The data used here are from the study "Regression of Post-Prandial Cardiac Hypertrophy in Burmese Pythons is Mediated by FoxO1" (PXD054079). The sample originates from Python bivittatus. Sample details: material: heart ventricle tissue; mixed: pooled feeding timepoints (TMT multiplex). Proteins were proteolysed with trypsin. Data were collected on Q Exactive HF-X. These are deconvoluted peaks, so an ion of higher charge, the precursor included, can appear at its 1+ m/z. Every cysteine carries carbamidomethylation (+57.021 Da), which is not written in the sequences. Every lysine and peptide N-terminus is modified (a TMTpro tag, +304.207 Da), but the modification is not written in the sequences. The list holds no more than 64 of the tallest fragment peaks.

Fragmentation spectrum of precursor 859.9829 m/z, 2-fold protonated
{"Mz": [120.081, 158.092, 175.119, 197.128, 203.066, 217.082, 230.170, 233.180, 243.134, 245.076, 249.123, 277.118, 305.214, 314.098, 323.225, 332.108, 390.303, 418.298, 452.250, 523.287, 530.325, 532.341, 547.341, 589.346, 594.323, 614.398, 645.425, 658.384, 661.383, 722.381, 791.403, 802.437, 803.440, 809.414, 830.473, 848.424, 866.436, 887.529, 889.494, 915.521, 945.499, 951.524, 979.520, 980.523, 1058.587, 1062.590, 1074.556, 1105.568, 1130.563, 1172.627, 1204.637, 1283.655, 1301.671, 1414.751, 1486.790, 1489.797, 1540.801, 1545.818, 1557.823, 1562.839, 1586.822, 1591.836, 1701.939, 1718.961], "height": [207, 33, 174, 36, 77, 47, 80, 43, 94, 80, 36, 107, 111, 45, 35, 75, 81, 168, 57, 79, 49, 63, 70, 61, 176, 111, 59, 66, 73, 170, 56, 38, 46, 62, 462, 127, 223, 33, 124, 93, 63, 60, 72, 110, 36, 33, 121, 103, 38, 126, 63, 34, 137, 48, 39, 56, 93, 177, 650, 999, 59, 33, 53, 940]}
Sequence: LENLDSEVVQLR
Probability: 99%
PTMs: only the fixed ones | Share of listed intensity explained: 38% | Cleavages seen: 8 of 11 | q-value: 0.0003 | Protein: Polymerase delta-interacting protein 2 (POLDIP2, A0A9F2WKL0) | Protein positions: 239-250 | Organism: Python bivittatus | Measured neutral mass: 1717.951 Da | Order not fixed by the main ion series: S6-E7, V9-L11
Assigned peaks: 1718.961: precursor, 830.473: y7, 175.119: y1, 418.298: b1, 1301.671: y11, 1172.627: y10, 889.494: b5, 614.398: y5, 305.214: intact tag, 1105.568: b7, 390.303: a1, 332.108: int DSE, 661.383: b3, 547.341: b2, 1204.637: b8, 945.499: y8, 314.098: int DSE-H2O, 1058.587: y9, 1283.655: y11-H2O, 158.092: y1-NH3